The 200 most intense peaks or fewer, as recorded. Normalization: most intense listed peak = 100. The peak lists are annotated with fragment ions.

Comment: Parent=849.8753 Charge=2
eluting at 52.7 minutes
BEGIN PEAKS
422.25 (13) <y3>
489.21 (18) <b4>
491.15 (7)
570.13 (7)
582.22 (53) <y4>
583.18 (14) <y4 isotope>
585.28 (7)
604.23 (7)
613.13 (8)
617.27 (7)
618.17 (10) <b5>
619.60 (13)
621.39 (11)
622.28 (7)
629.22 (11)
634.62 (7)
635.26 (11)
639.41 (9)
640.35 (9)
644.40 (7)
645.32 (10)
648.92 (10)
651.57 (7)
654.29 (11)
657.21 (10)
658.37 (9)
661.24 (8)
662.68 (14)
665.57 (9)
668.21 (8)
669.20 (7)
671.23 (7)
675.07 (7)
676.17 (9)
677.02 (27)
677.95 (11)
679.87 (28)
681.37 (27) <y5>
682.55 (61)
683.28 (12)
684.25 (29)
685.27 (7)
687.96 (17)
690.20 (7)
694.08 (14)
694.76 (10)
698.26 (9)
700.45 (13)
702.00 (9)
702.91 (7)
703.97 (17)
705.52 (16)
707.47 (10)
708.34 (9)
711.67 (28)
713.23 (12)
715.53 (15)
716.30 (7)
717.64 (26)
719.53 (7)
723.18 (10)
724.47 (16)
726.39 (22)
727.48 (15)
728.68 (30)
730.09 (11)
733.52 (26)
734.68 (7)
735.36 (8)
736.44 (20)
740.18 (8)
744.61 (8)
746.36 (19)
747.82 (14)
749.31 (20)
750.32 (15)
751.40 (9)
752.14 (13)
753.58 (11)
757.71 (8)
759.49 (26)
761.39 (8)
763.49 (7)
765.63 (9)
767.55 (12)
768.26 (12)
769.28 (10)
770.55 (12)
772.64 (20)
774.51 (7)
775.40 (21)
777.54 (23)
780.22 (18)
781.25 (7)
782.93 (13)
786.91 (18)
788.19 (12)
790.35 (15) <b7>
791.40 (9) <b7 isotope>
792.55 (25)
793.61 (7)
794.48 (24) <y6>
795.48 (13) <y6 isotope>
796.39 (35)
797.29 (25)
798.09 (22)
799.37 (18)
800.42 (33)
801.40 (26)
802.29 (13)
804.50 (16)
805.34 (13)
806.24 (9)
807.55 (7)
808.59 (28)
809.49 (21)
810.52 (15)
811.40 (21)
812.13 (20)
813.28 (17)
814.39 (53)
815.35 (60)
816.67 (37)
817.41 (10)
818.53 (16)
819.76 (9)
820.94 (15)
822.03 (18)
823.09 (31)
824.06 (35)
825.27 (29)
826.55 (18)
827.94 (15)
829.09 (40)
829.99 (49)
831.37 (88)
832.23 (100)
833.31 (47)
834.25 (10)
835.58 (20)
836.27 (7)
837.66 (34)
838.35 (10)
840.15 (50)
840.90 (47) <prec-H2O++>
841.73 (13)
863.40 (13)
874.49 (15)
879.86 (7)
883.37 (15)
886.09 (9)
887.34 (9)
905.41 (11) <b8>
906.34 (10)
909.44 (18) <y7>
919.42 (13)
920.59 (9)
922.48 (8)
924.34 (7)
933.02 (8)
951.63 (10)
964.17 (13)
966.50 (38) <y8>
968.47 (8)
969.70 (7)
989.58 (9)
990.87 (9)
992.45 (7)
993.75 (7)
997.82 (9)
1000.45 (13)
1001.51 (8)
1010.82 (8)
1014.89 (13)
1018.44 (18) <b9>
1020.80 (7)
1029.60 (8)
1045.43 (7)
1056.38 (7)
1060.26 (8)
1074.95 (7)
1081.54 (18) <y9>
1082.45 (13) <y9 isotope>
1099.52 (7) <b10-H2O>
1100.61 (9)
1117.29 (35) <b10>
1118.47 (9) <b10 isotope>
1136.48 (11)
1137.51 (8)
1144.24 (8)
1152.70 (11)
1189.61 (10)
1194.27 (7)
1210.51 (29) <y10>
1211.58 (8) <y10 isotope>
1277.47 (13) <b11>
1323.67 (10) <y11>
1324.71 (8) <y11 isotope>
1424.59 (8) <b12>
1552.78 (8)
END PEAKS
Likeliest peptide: SC[+57.0215]QLEDGDIVC[+57.0215]FQK
Probability correct: 0.99
Mods: carbamidomethylation on C2 and carbamidomethylation on C11
Calculated mass: 1697.7389 Da
Backbone bonds with an ion: 10 of 13
Observed mass: 1697.736 Da

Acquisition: Digestion was done with trypsin. Precursor fragmentation: CID. Fragments were measured at unit resolution, so match them within 0.5 m/z.